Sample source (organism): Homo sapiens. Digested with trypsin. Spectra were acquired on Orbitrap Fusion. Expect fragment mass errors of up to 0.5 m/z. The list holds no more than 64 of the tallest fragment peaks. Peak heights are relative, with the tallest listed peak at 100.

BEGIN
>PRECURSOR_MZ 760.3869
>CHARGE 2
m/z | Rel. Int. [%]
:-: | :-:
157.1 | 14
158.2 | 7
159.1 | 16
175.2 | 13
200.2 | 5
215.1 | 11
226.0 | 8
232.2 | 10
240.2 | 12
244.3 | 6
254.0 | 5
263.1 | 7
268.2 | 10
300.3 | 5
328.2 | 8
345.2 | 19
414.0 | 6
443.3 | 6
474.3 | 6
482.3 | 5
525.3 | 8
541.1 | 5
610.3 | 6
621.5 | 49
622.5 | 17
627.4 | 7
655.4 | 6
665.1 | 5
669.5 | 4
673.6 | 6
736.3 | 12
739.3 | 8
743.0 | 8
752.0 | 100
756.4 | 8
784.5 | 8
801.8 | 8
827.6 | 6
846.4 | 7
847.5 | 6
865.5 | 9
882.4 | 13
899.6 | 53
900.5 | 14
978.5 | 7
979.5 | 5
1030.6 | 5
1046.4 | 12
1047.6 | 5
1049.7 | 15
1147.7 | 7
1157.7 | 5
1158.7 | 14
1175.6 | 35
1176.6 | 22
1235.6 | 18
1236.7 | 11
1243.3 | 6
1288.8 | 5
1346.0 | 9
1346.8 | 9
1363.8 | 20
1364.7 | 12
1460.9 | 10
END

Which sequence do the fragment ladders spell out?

At charge 2+, a precursor m/z of 760.3869 gives a neutral mass of 1518.759 Da.

y ions: C-terminus first, starting mass water plus a proton (19.018):
y1 175.2: +156.2 = R
y2 232.2: +57.0 = G
y3 345.2: +113.0 = L/I
y4 474.3: +129.1 = E
y5 621.5: +147.2 = F
y6 736.3: +114.8 = D
y7 865.5: +129.2 = E
y8 978.5: +113.0 = L/I
y9 1049.7: +71.2 = A
y10 1235.6: +185.9 = W
y11 1363.8: +128.2 = K/Q
From the last y ion to the intact peptide (MH+): 156.0 = R

b series read N-terminus first; origin at a proton (1.007):
b(n) 655.4: +654.4 = residues left unassigned
b(n) 784.5: +129.1 = E
b(n) 899.6: +115.1 = D
b(n) 1046.4: +146.8 = F
b(n) 1175.6: +129.2 = E
b(n) 1288.8: +113.2 = L/I
Beyond the last b ion, up to the whole peptide (MH+, less water): 213.0 = possibly G + R, or N + V

The match is the peptide RQWALEDFEIGR. Its calculated mass is 1518.758 Da. Telling L from I or K from Q takes more than these masses.

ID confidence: 99%
Assignments: y1-18 (157.1); imm W (159.1); y1 (175.2); y2-17 (215.1); y2 (232.2); b2-17 (268.2); y3 (345.2); a3 (443.3); y4 (474.3); b4-17 (525.3); y5 (621.5); y5+i (622.5); a5 (627.4); b5 (655.4); y6 (736.3); b6 (784.5); y7 (865.5); b7-17 (882.4); b7 (899.6); b7+i (900.5); y8 (978.5); b8 (1046.4); b8+i (1047.6); y9 (1049.7); a9 (1147.7); b9-18 (1157.7); b9-17 (1158.7); b9 (1175.6); b9+i (1176.6); y10 (1235.6); y10+i (1236.7); b10 (1288.8); y11 (1363.8); y11+i (1364.7)